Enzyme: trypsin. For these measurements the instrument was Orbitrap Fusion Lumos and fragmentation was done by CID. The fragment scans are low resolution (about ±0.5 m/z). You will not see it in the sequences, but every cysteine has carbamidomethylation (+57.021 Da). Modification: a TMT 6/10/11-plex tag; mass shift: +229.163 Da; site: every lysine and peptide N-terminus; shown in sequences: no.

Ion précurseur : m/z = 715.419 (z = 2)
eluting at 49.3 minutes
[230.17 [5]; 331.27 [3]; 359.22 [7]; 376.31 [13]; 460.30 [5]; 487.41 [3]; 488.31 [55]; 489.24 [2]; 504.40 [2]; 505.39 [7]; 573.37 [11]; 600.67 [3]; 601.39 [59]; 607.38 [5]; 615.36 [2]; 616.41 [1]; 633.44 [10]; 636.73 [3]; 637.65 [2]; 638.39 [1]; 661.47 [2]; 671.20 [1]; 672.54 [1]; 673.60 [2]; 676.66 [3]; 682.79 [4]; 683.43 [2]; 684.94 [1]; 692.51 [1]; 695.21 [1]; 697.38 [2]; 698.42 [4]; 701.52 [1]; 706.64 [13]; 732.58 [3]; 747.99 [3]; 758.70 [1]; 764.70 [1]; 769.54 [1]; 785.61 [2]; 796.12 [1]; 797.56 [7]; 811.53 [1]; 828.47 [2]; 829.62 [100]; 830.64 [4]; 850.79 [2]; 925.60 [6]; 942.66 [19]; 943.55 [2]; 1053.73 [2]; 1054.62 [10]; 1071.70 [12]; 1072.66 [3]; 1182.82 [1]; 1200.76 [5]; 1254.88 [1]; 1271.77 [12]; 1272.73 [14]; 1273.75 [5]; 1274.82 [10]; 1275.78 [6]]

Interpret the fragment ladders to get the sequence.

The precursor m/z of 715.419 at charge 2+ translates to a neutral mass of 1428.823 Da.

Start at 19.018 (water plus a proton) and follow the y series from the C-terminus:
y1 376.31: +357.29 = K(+229.16)
y2 505.39: +129.08 = E
y3 633.44: +128.05 = Q
y4 732.58: +99.14 = V
y5 829.62: +97.04 = P
y6 942.66: +113.04 = L/I
y7 1071.70: +129.04 = E
Difference between MH+ and the last y ion: 358.13 = E with the terminal +229.16

b ions in order from the N-terminus, measured from a proton (1.007):
b1 359.22: +358.21 = E with the terminal +229.16
b2 488.31: +129.09 = E
b3 601.39: +113.08 = L/I
b4 698.42: +97.03 = P
b5 797.56: +99.14 = V
b7 1054.62: +257.06 = a gap consistent with A + W, or C(+57.02) + P, or E + Q, or R + T
Remaining mass between the last b ion and MH+ - H2O: 357.20 = K(+229.16)

Matched peptide: EEIPVQEK. Calculated mass: 1428.823 Da. These steps cannot tell L from I.

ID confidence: 0.99
Interpreted peaks: 331.27: a1 | 359.22: b1 | 376.31: y1 | 460.30: a2 | 487.41: y2-H2O | 488.31: b2 | 489.24: b2 isotope | 505.39: y2 | 573.37: a3 | 601.39: b3 | 633.44: y3 | 698.42: b4 | 706.64: parent-H2O²⁺ | 732.58: y4 | 797.56: b5 | 829.62: y5 | 830.64: y5 isotope | 942.66: y6 | 943.55: y6 isotope | 1054.62: b7 | 1071.70: y7 | 1072.66: y7 isotope